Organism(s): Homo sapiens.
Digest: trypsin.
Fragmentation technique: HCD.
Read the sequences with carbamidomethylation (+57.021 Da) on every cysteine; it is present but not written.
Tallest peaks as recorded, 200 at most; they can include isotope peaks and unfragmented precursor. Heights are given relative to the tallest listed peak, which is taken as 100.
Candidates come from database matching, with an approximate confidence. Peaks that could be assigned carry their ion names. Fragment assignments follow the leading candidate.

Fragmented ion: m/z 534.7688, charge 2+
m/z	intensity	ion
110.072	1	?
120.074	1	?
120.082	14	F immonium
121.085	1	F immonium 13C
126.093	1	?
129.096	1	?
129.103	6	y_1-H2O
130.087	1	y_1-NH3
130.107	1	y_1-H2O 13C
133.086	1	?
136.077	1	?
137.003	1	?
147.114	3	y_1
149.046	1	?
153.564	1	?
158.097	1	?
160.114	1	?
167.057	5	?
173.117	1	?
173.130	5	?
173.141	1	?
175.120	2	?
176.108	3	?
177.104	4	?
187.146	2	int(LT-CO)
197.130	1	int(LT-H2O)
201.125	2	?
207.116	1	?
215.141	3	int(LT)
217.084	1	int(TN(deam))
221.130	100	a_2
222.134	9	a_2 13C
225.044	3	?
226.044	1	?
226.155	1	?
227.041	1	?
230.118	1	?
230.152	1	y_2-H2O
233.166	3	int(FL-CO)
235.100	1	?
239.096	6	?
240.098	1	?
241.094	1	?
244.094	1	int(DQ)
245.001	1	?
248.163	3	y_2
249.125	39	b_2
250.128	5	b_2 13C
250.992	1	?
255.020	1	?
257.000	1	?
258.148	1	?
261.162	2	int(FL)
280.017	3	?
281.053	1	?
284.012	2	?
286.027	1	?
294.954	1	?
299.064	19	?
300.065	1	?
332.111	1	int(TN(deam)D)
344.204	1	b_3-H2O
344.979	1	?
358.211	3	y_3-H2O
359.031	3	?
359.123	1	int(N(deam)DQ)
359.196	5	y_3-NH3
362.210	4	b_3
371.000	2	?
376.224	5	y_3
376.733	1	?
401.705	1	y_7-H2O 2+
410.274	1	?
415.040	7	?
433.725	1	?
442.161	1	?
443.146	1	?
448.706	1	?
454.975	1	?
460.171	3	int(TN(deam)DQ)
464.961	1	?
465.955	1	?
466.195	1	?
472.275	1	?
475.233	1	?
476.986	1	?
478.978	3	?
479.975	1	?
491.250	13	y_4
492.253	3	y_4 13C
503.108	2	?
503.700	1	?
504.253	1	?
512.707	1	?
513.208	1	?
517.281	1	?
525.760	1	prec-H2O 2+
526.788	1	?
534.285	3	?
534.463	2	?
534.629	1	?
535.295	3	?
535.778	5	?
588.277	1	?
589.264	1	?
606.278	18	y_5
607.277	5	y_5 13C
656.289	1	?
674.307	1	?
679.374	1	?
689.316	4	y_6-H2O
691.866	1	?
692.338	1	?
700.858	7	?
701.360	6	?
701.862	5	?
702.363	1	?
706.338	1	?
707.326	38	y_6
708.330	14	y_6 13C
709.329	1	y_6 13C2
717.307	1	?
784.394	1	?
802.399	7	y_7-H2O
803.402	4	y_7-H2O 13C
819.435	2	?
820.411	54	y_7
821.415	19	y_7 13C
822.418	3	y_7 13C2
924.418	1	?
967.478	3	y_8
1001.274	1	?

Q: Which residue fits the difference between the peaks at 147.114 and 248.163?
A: The distance between the peaks is 101.049, which fits the residue mass of threonine (T), 101.048.

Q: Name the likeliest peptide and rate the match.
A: TFLTN(deam)DQTK
Reliability: 0.99

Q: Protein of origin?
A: RANBP2-like and GRIP domain-containing protein 1 (RGPD1, P0DJD0), residues 1191 to 1199; it is shared, with other genes numbering 6.

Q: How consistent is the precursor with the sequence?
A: We calculate m/z 534.7640, so the error is +8.9 ppm.

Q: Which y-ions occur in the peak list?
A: y1, y2, y3, y4, y5, y6, y7 and y8.

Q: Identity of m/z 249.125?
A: At m/z 249.125 the ion is b_2, which denotes the first 2 residues (TF), charge 1+.